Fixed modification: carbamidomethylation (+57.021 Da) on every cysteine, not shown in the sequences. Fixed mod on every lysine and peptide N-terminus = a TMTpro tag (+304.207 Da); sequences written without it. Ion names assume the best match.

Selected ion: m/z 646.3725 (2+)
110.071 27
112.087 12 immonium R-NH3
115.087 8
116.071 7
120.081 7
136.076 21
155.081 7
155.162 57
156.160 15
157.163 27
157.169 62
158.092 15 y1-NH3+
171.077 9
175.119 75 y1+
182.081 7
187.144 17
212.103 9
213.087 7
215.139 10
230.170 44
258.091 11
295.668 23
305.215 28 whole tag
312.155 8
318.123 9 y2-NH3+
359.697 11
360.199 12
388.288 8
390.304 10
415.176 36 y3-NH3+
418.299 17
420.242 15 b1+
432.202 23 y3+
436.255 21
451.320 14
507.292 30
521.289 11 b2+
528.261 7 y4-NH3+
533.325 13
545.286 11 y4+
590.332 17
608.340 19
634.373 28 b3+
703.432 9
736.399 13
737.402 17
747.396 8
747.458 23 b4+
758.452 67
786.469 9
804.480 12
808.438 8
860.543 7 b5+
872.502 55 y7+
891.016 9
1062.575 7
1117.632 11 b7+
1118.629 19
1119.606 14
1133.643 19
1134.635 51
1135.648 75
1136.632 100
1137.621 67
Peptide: DTLILPCR - 50% or DTIIIPCR - 50%

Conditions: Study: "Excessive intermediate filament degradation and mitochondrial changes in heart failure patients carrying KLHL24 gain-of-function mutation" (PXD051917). The sample derives from Homo sapiens. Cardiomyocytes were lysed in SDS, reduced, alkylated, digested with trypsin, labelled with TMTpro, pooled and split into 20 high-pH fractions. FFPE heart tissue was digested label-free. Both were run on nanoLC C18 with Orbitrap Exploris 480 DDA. Protein digestion was performed with trypsin. The measurements used Orbitrap Exploris 480 as the mass spectrometer and HCD for fragmentation.